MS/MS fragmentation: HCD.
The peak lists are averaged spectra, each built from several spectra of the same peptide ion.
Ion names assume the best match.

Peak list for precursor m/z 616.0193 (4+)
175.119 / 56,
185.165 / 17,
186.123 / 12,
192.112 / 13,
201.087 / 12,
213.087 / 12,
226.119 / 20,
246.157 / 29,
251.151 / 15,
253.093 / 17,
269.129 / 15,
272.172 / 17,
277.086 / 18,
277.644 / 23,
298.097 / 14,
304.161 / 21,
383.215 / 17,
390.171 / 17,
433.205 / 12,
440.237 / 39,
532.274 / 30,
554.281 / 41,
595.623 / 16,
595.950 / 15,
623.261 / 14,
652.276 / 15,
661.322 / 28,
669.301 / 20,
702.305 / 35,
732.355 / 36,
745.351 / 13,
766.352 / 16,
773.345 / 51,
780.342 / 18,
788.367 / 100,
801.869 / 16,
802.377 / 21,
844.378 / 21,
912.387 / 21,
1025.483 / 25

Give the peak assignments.
y1 at 175.119 | y3++ at 192.112 | b2-CH4SO at 213.087 | internal PQ at 226.119 | y2 at 246.157 | internal LH at 251.151 | y5-NH3++ at 269.129 | b2 at 277.086 | y5++ at 277.644 | internal HC[Carbamidomethyl] at 298.097 | y3 at 383.215 | b3 at 390.171 | y4 at 440.237 | y5 at 554.281 | b5-CH4SO at 623.261 | y6-NH3 at 652.276 | y7-NH3 at 780.342 | y9 at 1025.483

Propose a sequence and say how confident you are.
1. M[Oxidation]ELHC[Carbamidomethyl]PQC[Carbamidomethyl]QHVLDQDNGHAR (0.99)

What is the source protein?
Uncharacterized protein YfgJ (yfgJ, P76575), residues 1 to 20.

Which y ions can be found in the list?
y1, y2, y3, y4, y5 and y9.

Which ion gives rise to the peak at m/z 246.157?
m/z 246.157 is assigned as y2, that is, the last 2 residues (AR), charge 1+.